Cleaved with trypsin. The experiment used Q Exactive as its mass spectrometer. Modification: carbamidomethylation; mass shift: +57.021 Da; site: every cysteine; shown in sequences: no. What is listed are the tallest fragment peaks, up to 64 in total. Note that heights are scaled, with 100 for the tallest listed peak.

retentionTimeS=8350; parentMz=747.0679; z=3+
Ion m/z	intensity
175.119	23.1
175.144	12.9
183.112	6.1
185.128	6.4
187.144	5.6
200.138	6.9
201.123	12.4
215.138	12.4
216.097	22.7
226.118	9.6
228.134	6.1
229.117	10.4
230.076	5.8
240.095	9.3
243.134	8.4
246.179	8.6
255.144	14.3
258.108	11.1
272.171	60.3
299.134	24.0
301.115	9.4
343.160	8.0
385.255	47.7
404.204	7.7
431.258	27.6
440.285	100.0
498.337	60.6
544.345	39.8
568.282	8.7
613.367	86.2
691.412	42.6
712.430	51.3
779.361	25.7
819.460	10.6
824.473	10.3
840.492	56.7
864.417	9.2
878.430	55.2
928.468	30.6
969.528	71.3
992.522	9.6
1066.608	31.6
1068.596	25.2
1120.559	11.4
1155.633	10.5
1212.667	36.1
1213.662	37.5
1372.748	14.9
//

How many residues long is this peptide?
21 amino acid residues.

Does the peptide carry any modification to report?
No modifications to list.

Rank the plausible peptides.
IEKNDLASGVGSVEQVDILPR
Assignment confidence: secure
Alternatives: nothing close

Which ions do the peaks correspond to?
175.119 (y1) | 185.128 (internal-LA) | 200.138 (internal-QV-CO) | 201.123 (internal-DL-CO) | 215.138 (a2) | 216.097 (internal-ASG) | 228.134 (internal-QV) | 229.117 (internal-DL) | 230.076 (internal-ND) | 240.095 (internal-EQ-H2O) | 243.134 (b2) | 255.144 (y2-NH3) | 258.108 (internal-EQ) | 272.171 (y2) | 343.160 (internal-NDL) | 385.255 (y3) | 498.337 (y4) | 613.367 (y5) | 712.430 (y6) | 840.492 (y7) | 928.468 (b9) | 969.528 (y8) | 1068.596 (y9) | 1155.633 (y10) | 1212.667 (y11) | 1213.662 (y11 isotope)

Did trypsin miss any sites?
After K3; 1 in total.

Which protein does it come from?
Phosphomannomutase/phosphoglucomutase (algC, P26276), residues 138 to 158.